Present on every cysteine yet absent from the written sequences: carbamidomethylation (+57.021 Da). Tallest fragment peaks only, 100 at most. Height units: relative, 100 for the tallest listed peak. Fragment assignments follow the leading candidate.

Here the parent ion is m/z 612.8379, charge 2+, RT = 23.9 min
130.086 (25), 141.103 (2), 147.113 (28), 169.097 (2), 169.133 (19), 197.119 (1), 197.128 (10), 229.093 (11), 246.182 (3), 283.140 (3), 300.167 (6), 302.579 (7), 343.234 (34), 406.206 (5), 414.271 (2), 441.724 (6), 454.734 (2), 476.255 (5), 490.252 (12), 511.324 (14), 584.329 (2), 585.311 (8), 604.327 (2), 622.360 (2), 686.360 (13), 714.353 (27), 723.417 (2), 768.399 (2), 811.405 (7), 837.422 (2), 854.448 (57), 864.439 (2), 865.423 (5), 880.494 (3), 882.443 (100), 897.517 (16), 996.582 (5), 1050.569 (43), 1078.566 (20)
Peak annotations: b9 at 882.443 | a9 at 854.448 | a11 at 1050.569 | y3 at 343.234 | y1 at 147.113 | b7 at 714.353 | y1-17 at 130.086 | b11 at 1078.566 | int(PV-28) at 169.133 | y8 at 897.517 | y5 at 511.324 | a7 at 686.360 | b10^2 at 490.252 | b3 at 229.093 | int(PV) at 197.128 | b6 at 585.311 | b8 at 811.405 | b9^2 at 441.724 | b8^2 at 406.206 | b9-17 at 865.423 | y9 at 996.582 | y2 at 246.182 | y8-17 at 880.494 | y4 at 414.271 | precursor-17^2 at 604.327 | y6-18 at 622.360 | int(PA-28) at 141.103 | int(PA) at 169.097 | b9-18 at 864.439 | y11^2 at 584.329
Peptide matches:
1. GGNVTREPAPVK | 99%
Calculated mass: 1223.6622 Da; Precursor mass error: -0.8 ppm; Matched intensity: 94%

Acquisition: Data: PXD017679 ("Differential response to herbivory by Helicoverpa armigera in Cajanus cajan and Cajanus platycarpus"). Derived from Cajanus cajan. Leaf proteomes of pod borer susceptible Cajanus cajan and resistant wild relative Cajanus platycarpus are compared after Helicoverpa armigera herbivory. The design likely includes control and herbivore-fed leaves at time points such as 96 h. Recorded for this sample: material: leaf. Protein digestion was performed with trypsin. The mass spectrometer was Q Exactive HF.